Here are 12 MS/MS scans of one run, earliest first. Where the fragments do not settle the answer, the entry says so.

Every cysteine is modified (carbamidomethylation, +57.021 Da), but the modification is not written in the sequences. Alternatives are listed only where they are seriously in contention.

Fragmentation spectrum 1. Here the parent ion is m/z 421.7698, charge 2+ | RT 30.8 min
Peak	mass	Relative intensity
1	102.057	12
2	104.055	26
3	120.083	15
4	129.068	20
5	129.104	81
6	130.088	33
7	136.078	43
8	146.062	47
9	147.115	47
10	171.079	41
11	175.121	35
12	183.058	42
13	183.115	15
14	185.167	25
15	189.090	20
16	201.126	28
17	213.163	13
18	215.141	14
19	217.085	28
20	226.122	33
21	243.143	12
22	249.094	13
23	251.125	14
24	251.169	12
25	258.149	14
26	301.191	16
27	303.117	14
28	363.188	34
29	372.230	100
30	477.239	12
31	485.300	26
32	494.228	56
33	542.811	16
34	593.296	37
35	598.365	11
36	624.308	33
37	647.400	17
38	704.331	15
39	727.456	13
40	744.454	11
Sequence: VLEIGRR, probability 0.90
Mass error: +13.8 ppm; Neutral mass: 841.525 Da
Labelled peaks:
175.121,y1
185.167,a2
213.163,b2
251.169,y4++
372.230,y6++

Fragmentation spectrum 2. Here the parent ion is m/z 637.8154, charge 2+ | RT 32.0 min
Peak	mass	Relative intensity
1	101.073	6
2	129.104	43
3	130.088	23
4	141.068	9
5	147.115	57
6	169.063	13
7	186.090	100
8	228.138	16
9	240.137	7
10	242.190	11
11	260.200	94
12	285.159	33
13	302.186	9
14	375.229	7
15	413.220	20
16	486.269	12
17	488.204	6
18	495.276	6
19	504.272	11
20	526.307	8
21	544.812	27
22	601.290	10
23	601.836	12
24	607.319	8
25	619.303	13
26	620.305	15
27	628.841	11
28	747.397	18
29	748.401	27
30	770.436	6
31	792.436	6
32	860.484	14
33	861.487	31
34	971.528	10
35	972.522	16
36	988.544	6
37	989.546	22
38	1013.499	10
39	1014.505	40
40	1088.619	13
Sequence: (-17.03)-QQNETMDGLKK, probability 0.60; alternatively other, probability 0.40
Neutral mass: 1273.616 Da
Labelled peaks:
130.088,y1-NH3
147.115,y1
792.436,y7

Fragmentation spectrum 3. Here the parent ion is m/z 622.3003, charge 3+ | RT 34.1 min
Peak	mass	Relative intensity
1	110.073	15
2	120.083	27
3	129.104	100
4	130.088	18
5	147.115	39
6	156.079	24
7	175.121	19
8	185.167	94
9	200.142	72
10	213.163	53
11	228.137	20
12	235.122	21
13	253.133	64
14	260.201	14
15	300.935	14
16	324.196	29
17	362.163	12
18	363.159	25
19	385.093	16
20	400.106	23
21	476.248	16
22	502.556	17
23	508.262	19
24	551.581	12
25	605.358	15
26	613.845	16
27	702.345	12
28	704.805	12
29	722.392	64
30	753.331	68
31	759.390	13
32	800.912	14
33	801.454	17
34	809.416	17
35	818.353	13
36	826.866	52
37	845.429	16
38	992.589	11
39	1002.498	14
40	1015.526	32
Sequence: VIFPNNEDDSNEEKSK, probability 0.90
Mass error: +16.3 ppm; Neutral mass: 1863.879 Da
Labelled peaks:
120.083,immonium F
129.104,y1-H2O
130.088,y1-NH3
147.115,y1
185.167,a2
213.163,b2
502.556,y13+++
551.581,y14+++
704.805,y12++
753.331,y13++
818.353,y14-NH3++
826.866,y14++

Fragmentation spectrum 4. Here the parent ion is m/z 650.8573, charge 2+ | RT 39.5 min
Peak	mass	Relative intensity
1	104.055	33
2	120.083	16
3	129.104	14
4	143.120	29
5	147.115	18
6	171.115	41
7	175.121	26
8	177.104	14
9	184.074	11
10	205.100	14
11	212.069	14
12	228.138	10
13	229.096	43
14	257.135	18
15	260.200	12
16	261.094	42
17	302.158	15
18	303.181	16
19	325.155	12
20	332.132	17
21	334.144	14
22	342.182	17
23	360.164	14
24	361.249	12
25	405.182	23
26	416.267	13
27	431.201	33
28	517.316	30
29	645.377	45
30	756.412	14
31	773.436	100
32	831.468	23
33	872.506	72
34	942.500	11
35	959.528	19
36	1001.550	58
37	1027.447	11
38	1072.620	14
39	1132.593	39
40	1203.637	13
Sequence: NNLQNDQLTLK, probability 0.99
Mass error: +16.7 ppm; Neutral mass: 1299.700 Da
Labelled peaks:
129.104,y1-H2O
147.115,y1
212.069,b2-NH3
229.096,b2
260.200,y2
325.155,b3-NH3
342.182,b3
361.249,y3
831.468,y7
942.500,y8-NH3
959.528,y8
1072.620,y9
Looks chimeric with: VAMEVQQTLQR/2 at m/z 651.85, with b2 171.115, y1 175.121, b3 302.158, y2 303.181, y3 416.267, b4 431.201, y4 517.316, y5 645.377, y6 773.436, y7 872.506, y8 1001.550, y9 1132.593, y10 1203.637

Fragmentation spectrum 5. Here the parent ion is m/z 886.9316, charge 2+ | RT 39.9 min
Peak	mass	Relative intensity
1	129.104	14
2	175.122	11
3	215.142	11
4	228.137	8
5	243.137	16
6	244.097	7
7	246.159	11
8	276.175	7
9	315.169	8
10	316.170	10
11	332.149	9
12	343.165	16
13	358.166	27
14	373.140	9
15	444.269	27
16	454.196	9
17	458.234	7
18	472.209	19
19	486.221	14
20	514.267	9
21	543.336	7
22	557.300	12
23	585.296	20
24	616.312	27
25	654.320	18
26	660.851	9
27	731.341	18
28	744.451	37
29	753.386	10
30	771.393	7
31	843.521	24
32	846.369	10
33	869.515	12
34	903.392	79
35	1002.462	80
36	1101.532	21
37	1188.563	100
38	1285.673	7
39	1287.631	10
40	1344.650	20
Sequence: IEDAGVSVVGDDGGPTER, probability 0.99
Mass error: +14.8 ppm; Neutral mass: 1771.849 Da
Labelled peaks:
175.122,y1
215.142,a2
228.137,internal-AGV
243.137,b2
244.097,internal-DAG
315.169,internal-AGVS
343.165,internal-DAGV
358.166,b3
373.140,internal-EDAG
486.221,b5
557.300,a6
585.296,b6
616.312,y6
654.320,b7-H2O
731.341,y7
753.386,b8-H2O
771.393,b8
846.369,y8
903.392,y9
1002.462,y10
1101.532,y11
1188.563,y12
1287.631,y13
1344.650,y14

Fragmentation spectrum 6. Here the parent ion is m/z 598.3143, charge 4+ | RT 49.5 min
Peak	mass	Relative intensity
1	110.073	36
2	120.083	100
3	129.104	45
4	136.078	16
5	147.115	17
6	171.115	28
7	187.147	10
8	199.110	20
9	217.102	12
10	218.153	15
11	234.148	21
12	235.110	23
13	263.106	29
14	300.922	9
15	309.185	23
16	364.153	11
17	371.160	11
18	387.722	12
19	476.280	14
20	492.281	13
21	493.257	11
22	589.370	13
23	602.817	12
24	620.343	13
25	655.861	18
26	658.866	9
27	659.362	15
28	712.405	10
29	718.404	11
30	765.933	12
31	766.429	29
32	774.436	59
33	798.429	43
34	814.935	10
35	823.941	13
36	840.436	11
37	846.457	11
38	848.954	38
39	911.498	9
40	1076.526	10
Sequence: QDEVVKEALGSHIYNNFVEAK, probability 0.60; alternatively other, probability 0.40
Neutral mass: 2389.228 Da
Labelled peaks:
110.073,immonium H
120.083,immonium F
129.104,y1-H2O
136.078,immonium Y
147.115,y1
218.153,y2

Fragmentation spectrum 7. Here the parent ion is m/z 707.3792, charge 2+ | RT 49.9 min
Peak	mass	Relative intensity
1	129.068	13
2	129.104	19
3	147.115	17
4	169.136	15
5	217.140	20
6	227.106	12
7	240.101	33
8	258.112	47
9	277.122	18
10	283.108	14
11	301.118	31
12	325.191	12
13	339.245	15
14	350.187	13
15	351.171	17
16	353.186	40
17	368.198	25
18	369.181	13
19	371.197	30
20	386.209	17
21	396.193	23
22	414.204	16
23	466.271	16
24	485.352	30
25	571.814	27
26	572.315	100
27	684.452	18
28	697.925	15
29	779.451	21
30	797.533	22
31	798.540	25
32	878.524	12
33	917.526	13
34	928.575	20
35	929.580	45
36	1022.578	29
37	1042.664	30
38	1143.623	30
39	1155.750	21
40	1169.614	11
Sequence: LMM(+15.99)GSVSQYIIR, probability 0.90
Mass error: +20.0 ppm; Neutral mass: 1412.744 Da
Labelled peaks:
217.140,a2
779.451,y6
878.524,y7
1022.578,y9
1169.614,y10

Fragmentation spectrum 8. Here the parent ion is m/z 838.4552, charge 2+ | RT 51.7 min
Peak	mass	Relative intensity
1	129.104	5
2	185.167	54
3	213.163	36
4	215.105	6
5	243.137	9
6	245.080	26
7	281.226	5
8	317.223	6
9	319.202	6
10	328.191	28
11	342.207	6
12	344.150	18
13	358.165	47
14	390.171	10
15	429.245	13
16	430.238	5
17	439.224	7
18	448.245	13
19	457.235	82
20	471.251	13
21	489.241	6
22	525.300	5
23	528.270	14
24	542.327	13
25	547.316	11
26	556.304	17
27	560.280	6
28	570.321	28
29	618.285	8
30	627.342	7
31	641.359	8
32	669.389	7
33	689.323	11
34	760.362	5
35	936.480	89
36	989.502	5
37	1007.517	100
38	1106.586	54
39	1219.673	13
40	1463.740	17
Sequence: IVDELVAPYEVEATK, probability 0.99
Mass error: +14.4 ppm; Neutral mass: 1674.896 Da
Labelled peaks:
129.104,y1-H2O
185.167,a2
213.163,b2
215.105,internal-VD
243.137,internal-EL
245.080,internal-DE
319.202,y3
328.191,b3
342.207,internal-ELV
344.150,internal-VDE
358.165,internal-DEL
390.171,internal-PYE
430.238,y4-H2O
439.224,b4-H2O
448.245,y4
457.235,b4
489.241,internal-PYEV
542.327,a5
547.316,y5
570.321,b5
618.285,internal-PYEVE
669.389,b6
689.323,internal-PYEVEA
936.480,y8
989.502,y9-H2O
1007.517,y9
1106.586,y10
1219.673,y11
1463.740,y13

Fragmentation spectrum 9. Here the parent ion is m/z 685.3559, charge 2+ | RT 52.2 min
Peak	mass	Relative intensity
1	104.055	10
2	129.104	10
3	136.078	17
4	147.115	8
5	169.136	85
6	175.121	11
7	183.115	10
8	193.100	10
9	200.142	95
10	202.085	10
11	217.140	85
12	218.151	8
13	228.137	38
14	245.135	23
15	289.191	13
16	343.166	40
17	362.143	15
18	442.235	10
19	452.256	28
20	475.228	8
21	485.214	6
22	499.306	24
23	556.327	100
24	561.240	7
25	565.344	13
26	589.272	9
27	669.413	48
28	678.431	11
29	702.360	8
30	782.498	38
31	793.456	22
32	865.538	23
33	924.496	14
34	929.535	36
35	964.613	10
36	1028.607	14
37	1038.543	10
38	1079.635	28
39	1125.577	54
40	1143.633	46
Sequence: LMSNMDLIYAAK, probability 0.99
Mass error: +13.9 ppm; Neutral mass: 1368.697 Da
Labelled peaks:
104.055,immonium M
129.104,y1-H2O
136.078,immonium Y
147.115,y1
200.142,y2-H2O
217.140,a2
218.151,y2
245.135,b2
289.191,y3
452.256,y4
565.344,y5
678.431,y6
793.456,y7
924.496,y8
1038.543,y9
1125.577,y10
Looks chimeric with: NIDVM(+15.99)LLGPQVR/2 at m/z 685.89, with y1 175.121, b2 228.137, b3 343.166, b4 442.235, y4 499.306, y5 556.327, b5 589.272, y6 669.413, b6 702.360, y7 782.498, y8 929.535, y9 1028.607, y10 1143.633

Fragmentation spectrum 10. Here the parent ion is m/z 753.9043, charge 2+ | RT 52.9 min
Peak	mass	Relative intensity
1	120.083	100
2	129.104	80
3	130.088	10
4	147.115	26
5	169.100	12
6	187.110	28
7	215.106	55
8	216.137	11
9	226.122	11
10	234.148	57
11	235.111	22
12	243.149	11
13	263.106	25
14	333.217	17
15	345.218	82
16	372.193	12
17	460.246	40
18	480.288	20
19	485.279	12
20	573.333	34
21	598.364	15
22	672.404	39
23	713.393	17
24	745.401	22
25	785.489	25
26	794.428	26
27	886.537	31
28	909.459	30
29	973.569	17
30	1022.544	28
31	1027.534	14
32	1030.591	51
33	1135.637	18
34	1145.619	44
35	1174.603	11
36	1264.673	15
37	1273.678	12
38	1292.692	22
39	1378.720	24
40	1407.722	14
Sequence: VDFDGSTLVIDPTK, probability 0.90
Mass error: +21.7 ppm; Neutral mass: 1505.794 Da
Labelled peaks:
120.083,immonium F
129.104,y1-H2O
130.088,y1-NH3
147.115,y1
187.110,a2
215.106,b2
235.111,internal-DF-CO
263.106,internal-DF
345.218,y3
460.246,y4
573.333,y5
672.404,y6
785.489,y7
886.537,y8
973.569,y9
1030.591,y10
1145.619,y11
1292.692,y12
1407.722,y13

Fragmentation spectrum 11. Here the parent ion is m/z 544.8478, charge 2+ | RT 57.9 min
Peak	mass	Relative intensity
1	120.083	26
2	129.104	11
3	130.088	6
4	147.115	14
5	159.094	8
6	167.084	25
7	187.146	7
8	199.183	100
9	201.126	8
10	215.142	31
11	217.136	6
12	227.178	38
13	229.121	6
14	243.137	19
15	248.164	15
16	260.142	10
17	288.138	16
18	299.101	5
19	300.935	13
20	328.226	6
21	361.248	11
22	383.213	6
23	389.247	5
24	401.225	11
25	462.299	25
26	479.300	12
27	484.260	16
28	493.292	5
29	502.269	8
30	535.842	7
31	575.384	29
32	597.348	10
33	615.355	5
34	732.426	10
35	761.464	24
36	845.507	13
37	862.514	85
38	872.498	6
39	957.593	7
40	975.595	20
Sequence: ILTWLTITK, probability 0.99
Mass error: +15.5 ppm; Neutral mass: 1087.681 Da
Labelled peaks:
129.104,y1-H2O
130.088,y1-NH3
147.115,y1
159.094,immonium W
187.146,internal-LT-CO
199.183,a2
215.142,internal-LT
227.178,b2
248.164,y2
260.142,internal-TW-CO
288.138,internal-TW
328.226,b3
361.248,y3
383.213,internal-LTW-H2O
401.225,internal-LTW
462.299,y4
479.300,y8-H2O++
502.269,internal-TWLT
535.842,precursor-H2O++
575.384,y5
761.464,y6
862.514,y7
957.593,y8-H2O
975.595,y8

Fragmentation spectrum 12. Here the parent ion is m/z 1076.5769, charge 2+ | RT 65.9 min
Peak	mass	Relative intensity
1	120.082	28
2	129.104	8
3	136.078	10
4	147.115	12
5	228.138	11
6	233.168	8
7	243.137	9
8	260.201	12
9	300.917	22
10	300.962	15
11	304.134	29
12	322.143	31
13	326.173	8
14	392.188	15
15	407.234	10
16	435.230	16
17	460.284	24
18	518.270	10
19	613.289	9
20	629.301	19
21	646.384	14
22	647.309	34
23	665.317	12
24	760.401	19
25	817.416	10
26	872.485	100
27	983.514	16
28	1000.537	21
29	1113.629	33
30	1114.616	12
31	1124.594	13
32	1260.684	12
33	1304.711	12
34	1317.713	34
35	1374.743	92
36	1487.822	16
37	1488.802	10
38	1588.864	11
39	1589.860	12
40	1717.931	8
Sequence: SSFIETIGGFLQPESVAEIK, probability 0.99
Mass error: +13.6 ppm; Neutral mass: 2151.139 Da
Labelled peaks:
120.082,immonium F
129.104,y1-H2O
147.115,y1
228.138,internal-IGG
243.137,internal-IE
260.201,y2
304.134,b3-H2O
322.143,b3
407.234,a4
435.230,b4
460.284,y4
613.289,internal-PESVAE
646.384,y6
647.309,b6-H2O
665.317,b6
760.401,b7-H2O
817.416,b8-H2O
872.485,y8
983.514,y9-NH3
1000.537,y9
1113.629,y10
1260.684,y11
1317.713,y12
1374.743,y13
1487.822,y14
1588.864,y15
1589.860,y15 M+1
1717.931,y16

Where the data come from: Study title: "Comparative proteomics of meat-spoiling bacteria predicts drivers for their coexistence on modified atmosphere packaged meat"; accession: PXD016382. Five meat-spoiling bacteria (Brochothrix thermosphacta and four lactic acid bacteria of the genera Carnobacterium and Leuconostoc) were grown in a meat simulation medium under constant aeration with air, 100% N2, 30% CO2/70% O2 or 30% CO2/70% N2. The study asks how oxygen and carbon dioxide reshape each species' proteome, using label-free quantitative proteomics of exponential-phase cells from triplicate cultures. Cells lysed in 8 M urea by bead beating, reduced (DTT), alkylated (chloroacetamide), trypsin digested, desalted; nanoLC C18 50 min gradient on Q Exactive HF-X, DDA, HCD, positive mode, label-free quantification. Sample details: material: bacterial cells; medium: meat simulation medium; time: exponential growth phase. Proteins were subjected to digestion with trypsin. MS instrument: Q Exactive HF-X | fragmentation: HCD.